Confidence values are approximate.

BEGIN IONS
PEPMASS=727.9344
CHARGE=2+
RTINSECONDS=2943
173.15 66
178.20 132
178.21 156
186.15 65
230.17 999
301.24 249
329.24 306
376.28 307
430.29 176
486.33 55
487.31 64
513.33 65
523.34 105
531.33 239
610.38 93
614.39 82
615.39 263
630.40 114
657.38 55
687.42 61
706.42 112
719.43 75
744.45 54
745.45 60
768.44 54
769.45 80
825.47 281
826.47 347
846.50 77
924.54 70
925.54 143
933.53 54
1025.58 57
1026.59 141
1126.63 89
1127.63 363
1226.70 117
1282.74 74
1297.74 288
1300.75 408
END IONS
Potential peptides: {"[TMT6plex]-VTTVGGTSFK[TMT6plex]": "high, 99%"}
PTMs: a TMT 6/10/11-plex tag on the N-terminus and a TMT 6/10/11-plex tag on K10 | Monoisotopic mass: 1453.8546 Da | Precursor mass error: -0.3 ppm | Backbone bonds with an ion: 9 of 9 | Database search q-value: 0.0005 | Cleavage: one end was not made by the enzyme | Residues whose order the peaks leave open: none
What each peak is: 230.17 [tag ion], 376.28 [y1], 329.24 [b1], 825.47 [y6], 301.24 [a1], 531.33 [b3], 430.29 [b2], 630.40 [b4], 523.34 [y2], 610.38 [y3], 1126.63 [y9], 719.43 [parent-NH3²⁺], 924.54 [y7], 513.33 [b3-H2O], 687.42 [b5], 1025.58 [y8], 744.45 [b6], 768.44 [y5]

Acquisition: In terms of species, the sample is from Mus musculus. Sample conditions: run type: fraction series; material: liver; genotype: Hlcs floxed; time: 24 h fasted; tmt mix: eGFP-injected control and iCre-injected Hlcs liver knockout; fraction: 4. Cleavage enzyme: trypsin. The instrument was Orbitrap Fusion Lumos, and the fragmentation method was HCD.